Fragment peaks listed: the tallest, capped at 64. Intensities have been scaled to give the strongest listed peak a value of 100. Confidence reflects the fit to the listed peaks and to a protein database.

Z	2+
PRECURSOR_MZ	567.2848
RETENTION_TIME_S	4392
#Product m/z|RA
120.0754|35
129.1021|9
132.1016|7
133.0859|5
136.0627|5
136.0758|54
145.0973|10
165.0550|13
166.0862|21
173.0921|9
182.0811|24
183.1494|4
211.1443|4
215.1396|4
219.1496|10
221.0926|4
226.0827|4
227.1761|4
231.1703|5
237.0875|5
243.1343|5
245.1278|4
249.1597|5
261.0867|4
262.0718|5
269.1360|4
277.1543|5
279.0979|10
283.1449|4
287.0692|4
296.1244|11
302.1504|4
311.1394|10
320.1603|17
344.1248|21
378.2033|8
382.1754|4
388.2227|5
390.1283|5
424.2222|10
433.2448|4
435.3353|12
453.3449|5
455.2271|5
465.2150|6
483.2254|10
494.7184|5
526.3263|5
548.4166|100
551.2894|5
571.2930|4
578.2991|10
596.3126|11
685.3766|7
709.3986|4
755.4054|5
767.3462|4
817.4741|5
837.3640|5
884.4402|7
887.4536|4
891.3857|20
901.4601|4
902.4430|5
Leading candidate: TAFYLIENY, 99%
Modifications: none
Chemical formula: C55H76N10O16
Explained intensity: 31%
Bond coverage: 7 of 8
Source protein: Huntingtin (HTT, P42858)
Order not shown by the fragments: T1-A2
Fragment matches: y1 at 182.0811 | y2 at 296.1244 | b2 at 173.0921 | b3 at 320.1603 | b4 at 483.2254 | b5 at 596.3126 | b6 at 709.3986 | y2-17 at 279.0979 | b3-18 at 302.1504 | b4-18 at 465.2150 | b5-18 at 578.2991 | a2 at 145.0973 | a4 at 455.2271 | int(AFY) at 382.1754 | int(FYL) at 424.2222 | imm. Y at 136.0758

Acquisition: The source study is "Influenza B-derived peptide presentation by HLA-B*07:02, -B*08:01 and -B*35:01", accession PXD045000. organism=Homo sapiens. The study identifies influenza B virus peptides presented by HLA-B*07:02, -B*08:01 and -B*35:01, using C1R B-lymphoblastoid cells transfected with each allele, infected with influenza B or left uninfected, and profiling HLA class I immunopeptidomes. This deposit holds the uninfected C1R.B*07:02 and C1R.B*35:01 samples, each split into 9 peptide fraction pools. Recorded for this sample: strain: C1R.B*35:01; material: B-lymphoblastoid cells; genotype: transfected with HLA-B*35:01; treatment: uninfected; extract: HLA class I peptides immunopurified with W6/32 antibody; fraction: pool 2. Proteolytic digestion was not part of the sample preparation. The spectra were recorded on Q Exactive.